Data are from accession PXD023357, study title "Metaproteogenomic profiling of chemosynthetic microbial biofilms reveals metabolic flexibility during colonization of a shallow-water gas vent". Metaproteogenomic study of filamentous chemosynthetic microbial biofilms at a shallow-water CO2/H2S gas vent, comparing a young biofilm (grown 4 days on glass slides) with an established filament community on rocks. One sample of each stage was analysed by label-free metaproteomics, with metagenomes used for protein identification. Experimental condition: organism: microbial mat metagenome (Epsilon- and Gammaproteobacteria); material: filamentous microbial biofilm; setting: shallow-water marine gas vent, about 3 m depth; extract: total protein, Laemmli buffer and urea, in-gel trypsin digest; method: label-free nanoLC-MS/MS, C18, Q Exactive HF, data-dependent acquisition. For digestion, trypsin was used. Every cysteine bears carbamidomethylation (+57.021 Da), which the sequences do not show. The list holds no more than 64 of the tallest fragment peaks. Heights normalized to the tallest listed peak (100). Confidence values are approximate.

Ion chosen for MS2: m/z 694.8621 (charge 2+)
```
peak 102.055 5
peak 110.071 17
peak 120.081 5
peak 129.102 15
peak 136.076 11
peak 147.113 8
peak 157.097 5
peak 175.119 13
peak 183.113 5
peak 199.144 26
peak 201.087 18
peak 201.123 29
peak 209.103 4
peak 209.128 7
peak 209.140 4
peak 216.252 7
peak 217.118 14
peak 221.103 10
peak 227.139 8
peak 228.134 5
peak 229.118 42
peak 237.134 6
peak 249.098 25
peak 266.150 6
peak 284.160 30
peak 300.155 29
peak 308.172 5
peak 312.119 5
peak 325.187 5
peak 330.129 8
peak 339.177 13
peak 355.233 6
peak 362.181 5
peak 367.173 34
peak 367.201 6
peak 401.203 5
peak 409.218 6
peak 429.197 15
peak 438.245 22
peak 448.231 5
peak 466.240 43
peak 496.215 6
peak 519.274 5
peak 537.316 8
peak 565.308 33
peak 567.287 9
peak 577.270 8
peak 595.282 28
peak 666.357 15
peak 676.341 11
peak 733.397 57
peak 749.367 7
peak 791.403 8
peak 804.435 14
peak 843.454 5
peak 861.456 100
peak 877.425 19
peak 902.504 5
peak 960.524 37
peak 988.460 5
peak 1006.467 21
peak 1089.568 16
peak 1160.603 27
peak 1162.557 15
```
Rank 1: VEAEVGAPQVAYR, 0.99
Mods: none | Mass error: +0.0 ppm | Matched intensity: 48% | Bonds covered: 8 of 12 | Observed mass: 1387.710 Da | Order not shown by the fragments: V1-E2, P8-V10, A11-Y12
Explained peaks: {"immonium E": 102.055, "internal-VG-CO": 129.102, "immonium Y": 136.076, "internal-VG": 157.097, "y1": 175.119, "internal-EA": 201.087, "a2": 201.123, "internal-QV": 228.134, "b2": 229.118, "b3": 300.155, "internal-EAE-H2O": 312.119, "internal-PQV": 325.187, "internal-EAE": 330.129, "y6++": 367.201, "a4": 401.203, "y3": 409.218, "b4": 429.197, "y6": 733.397, "y7": 804.435, "y8": 861.456, "y9": 960.524, "y10": 1089.568, "y11": 1160.603}